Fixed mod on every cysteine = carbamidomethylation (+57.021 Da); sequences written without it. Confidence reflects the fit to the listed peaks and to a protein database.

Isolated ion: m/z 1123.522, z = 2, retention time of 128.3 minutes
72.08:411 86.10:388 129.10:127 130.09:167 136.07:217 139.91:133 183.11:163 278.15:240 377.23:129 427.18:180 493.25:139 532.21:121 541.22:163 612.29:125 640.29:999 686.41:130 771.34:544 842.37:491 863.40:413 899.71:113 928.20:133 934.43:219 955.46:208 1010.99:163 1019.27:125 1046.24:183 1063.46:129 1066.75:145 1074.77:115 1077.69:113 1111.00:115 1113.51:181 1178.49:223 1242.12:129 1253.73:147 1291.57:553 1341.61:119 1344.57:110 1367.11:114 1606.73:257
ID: (pyro)-QSLDNVMAILDEAGADAGDVMK [99%]
Mods: cyclisation to pyroglutamate on the N-terminus
Formula: C93H152N24O36S2
Calculated mass: 2245.0242 Da
Explained intensity: 65%
Backbone bonds with an ion: 11 of 21
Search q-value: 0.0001
Protein match: Endoribonuclease L-PSP (tdcF, I3R1Q1)
Organism: Haloferax mediterranei
Ion assignments:
72.08: Imm-V
86.10: Imm-L/I
129.10: y(1)-H2O
130.09: y(1)-NH3
377.23: y(3)
427.18: b(4)
541.22: b(5)
612.29: a(6)
640.29: b(6)
771.34: b(7)
842.37: b(8)
863.40: y(9)
934.43: y(10)
955.46: b(9)
1063.46: y(11)
1178.49: y(12)
1291.57: y(13)
1606.73: y(16)

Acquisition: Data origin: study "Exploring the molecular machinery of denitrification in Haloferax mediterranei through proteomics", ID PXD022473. In terms of species, the sample is from Haloferax mediterranei ATCC 33500. Sample details: strain: R-4 (ATCC 33500); material: membrane fraction (detergent micelles); genotype: wild type; treatment: anaerobic with 50 mM nitrate (denitrifying); time: 6 days anaerobic incubation; medium: 20% salt water with 0.5% yeast extract; extract: Triton X-100 solubilised membrane proteins; method: reversed-phase peptide LC, positive ESI QTOF, Auto MS/MS. Digestion enzyme: trypsin. Ions fragmented via CID.